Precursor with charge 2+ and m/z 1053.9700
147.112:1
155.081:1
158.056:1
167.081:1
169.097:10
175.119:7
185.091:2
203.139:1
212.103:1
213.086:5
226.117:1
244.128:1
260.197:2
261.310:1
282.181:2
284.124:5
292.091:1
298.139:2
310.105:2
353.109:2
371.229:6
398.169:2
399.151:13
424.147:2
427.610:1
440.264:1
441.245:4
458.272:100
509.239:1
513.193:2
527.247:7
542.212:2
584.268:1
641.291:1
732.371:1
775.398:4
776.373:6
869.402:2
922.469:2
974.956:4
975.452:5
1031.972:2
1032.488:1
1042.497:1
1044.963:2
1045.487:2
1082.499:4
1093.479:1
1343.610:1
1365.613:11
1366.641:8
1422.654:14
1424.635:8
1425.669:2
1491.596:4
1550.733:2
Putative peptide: [Carbamyl]-NPDADKGPWC[Carbamidomethyl]FTTDPSVR selected as M+1
Confidence: very likely
Elemental formula: C90H132N26O31S
Calculated monoisotopic mass: 2104.9273 Da
Share of listed intensity explained: 72%
Protein: Plasminogen (PLG, P00747)
Location: 428-445
Species: Homo sapiens
Precursor neutral mass: 2105.925 Da (M+1 peak)
Stretches of unproven order: P2-D5, P8-W9, T12-D14, P15-V17
Assigned peaks: 458.272 = y4 | 1422.654 = y12 | 399.151 = int PDAD | 1365.613 = y11 | 527.247 = int PDADK | 175.119 = y1 | 975.452 = y17 2+ isotope | 284.124 = int PDA | 213.086 = int PD | 1082.499 = y9 | 441.245 = y4-NH3 | 775.398 = y7 | 974.956 = y17 2+ | 922.469 = y8 | 353.109 = b3-NH3 | 424.147 = b4-NH3 | 1044.963 = p-NH3 2+ | 185.091 = int PS | 1550.733 = y13 | 584.268 = int PDADKG | 158.056 = b1 | 440.264 = y4-H2O | 244.128 = int DK | 155.081 = int GP | 167.081 = int PS-H2O

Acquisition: Species: Homo sapiens. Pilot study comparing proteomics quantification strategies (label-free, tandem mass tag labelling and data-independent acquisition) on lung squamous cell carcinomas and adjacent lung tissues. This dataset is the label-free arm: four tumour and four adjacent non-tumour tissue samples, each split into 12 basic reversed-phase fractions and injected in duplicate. Experimental condition: material: lung tissue; clinical group: lung squamous cell carcinoma tumor; method: label-free LC-MS/MS, Q Exactive, basic reversed-phase fractionation; fraction: bRPLC fraction 02. Digested with trypsin. Fragmented by HCD.